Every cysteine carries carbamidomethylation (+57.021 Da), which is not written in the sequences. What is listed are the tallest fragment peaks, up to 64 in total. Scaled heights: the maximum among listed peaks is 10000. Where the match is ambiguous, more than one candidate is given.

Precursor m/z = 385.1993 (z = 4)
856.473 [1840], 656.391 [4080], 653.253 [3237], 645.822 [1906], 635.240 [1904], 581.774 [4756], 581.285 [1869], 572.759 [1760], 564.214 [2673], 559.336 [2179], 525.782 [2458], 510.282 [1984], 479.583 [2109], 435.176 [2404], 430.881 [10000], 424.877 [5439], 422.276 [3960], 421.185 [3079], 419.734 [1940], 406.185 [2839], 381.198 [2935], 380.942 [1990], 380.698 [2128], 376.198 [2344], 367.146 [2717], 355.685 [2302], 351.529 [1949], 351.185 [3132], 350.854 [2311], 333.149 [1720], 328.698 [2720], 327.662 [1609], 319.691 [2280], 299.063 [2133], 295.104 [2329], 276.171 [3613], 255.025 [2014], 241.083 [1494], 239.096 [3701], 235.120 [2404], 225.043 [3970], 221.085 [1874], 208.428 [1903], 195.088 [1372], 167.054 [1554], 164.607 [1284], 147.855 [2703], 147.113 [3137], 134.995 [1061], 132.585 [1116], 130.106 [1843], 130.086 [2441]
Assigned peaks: 147.113 y1, 422.276 y3, 559.336 y4, 656.391 y5, 328.698 y5 2+, 856.473 y7, 525.782 y9 2+, 350.854 y9 3+, 479.583 y12 3+, 406.185 b7 2+, 130.086 y1-NH3, 419.734 y7-H2O 2+, 645.822 y11-H2O 2+, 333.149 b6-NH3 2+, 380.698 p-H2O 4+, 380.942 p-NH3 4+, 510.282 internal-PHFK
Interpretation: TKEEGHEAPHFKK, 0.99
Formula: C68H104N20O21 | Mass error: -0.3 ppm | Cleavages seen: 8 of 12 | From protein: Small ribosomal subunit protein uS3 (rpsC, A0A0D8FWT4) | Protein's organism: Ferrimicrobium acidiphilum | Measured neutral mass: 1536.768 Da | Residues the ladder does not order: K2-E4, G5-H6, F11-K12

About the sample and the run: Sample: Ferrimicrobium acidiphilum DSM 19497. Cleavage enzyme: trypsin. The instrument was Orbitrap Fusion, and the fragmentation method was HCD.